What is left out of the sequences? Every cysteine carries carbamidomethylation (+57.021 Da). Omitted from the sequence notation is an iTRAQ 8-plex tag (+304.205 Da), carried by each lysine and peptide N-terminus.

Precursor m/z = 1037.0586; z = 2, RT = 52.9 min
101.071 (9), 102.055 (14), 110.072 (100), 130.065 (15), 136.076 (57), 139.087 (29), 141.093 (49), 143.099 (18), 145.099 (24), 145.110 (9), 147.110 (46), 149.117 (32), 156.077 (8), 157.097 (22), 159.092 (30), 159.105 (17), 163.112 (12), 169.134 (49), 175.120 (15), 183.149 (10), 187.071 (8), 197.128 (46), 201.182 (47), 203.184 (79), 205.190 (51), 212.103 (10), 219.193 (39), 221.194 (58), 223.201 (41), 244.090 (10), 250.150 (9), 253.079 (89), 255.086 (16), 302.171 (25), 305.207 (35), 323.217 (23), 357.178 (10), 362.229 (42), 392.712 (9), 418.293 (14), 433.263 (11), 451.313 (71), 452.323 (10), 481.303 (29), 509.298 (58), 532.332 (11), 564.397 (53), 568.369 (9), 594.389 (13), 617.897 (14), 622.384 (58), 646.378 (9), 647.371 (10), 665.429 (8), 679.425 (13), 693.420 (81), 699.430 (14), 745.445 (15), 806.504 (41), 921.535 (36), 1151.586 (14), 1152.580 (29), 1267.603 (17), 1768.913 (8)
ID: GFLAIN(deam)N(deam)DGWDLK [0.99]
PTMs: deamidation on N6 and deamidation on N7
Molecular formula: C81[13C]14H145N21[15N]2O28
Error: -0.6 ppm
Matched intensity: 32%
Bonds covered: 10 of 12
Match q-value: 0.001
Assigned peaks: 159.092 = W immonium, 362.229 = b1, 451.313 = y1, 481.303 = a2, 509.298 = b2, 564.397 = y2, 594.389 = a3, 622.384 = b3, 665.429 = a4, 679.425 = y3, 693.420 = b4, 806.504 = b5, 921.535 = b6, 1151.586 = b8, 1152.580 = y7, 1267.603 = y8

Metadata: Species of origin: Penaeus vannamei. Hepatopancreas protein extraction, iTRAQ labelling of pooled subgroups (3 per group), LC-MS/MS on a Q Exactive HF. Experimental condition: material: hepatopancreas; treatment: white spot syndrome virus infection; time: 12 h post infection. enzyme=trypsin. Which instrument? Q Exactive HF.